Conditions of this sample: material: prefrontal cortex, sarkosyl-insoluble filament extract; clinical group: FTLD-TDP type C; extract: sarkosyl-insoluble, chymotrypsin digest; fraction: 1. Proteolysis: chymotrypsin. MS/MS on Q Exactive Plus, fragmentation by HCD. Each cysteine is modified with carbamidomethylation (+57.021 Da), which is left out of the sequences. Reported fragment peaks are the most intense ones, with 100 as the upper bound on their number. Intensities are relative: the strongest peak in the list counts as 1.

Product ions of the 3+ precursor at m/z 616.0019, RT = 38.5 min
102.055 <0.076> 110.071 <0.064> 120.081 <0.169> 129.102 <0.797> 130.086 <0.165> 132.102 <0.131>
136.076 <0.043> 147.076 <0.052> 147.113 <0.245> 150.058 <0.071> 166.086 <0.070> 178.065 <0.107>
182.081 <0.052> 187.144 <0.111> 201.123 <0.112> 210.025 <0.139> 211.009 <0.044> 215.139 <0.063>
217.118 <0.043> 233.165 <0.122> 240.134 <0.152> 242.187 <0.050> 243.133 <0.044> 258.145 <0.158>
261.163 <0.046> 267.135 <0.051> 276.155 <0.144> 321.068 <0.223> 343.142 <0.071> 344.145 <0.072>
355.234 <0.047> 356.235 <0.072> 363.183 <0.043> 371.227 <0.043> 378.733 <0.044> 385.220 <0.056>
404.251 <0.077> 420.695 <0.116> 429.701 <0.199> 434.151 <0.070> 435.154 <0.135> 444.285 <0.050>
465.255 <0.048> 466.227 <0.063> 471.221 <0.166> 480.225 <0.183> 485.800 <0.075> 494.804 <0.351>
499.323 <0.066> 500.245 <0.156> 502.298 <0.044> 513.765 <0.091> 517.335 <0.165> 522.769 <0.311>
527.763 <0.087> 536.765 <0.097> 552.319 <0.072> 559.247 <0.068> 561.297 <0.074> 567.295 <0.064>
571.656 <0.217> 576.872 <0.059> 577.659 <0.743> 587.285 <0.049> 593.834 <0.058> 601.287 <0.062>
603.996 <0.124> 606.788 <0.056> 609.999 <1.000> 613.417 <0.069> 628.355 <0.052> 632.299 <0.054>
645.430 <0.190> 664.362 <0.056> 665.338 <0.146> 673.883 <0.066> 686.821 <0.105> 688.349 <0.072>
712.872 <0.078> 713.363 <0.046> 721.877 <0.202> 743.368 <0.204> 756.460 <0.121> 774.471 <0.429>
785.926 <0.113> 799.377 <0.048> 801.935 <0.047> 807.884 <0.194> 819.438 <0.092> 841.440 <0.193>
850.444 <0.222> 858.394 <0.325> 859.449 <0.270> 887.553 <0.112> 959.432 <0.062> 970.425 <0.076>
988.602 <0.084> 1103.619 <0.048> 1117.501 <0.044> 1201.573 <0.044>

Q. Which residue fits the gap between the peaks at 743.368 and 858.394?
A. The two peaks differ by 115.026; this matches aspartate (D), residue mass 115.027.

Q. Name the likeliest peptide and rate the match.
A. DLRDDKDTIEKLKEK
Probability: 0.99
Lower-ranked matches: none in contention

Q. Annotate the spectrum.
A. 102.055 -> imm. E | 129.102 -> y(1)-H2O | 130.086 -> y(1)-NH3 | 147.113 -> y(1) | 187.144 -> internal TI-CO | 201.123 -> a(2) | 215.139 -> internal TI | 242.187 -> internal KL | 243.133 -> internal IE | 258.145 -> y(2)-H2O | 276.155 -> y(2) | 363.183 -> b(6)-H2O++ | 371.227 -> internal IEK | 378.733 -> y(6)-H2O++ | 385.220 -> b(3) | 404.251 -> y(3) | 420.695 -> b(7)-H2O++ | 429.701 -> b(7)++ | 444.285 -> y(7)++ | 471.221 -> b(8)-H2O++ | 480.225 -> b(8)++ | 485.800 -> y(8)-H2O++ | 494.804 -> y(8)++ | 499.323 -> y(4)-H2O | 500.245 -> b(4) | 517.335 -> y(4) | 527.763 -> b(9)-H2O++ | 536.765 -> b(9)++ | 552.319 -> y(9)++ | 577.659 -> y(14)+++ | 601.287 -> b(10)++ | 609.999 -> parent-H2O+++ | 645.430 -> y(5) | 665.338 -> b(11)++ | 673.883 -> y(11)++ | 712.872 -> b(12)-H2O++ | 713.363 -> b(12)-NH3++ | 721.877 -> b(12)++ | 743.368 -> b(6) | 756.460 -> y(6)-H2O | 774.471 -> y(6) | 785.926 -> b(13)++ | 841.440 -> b(14)-H2O++ | 850.444 -> b(14)++ | 858.394 -> b(7) | 887.553 -> y(7) | 959.432 -> b(8) | 988.602 -> y(8) | 1103.619 -> y(9) | 1201.573 -> b(10)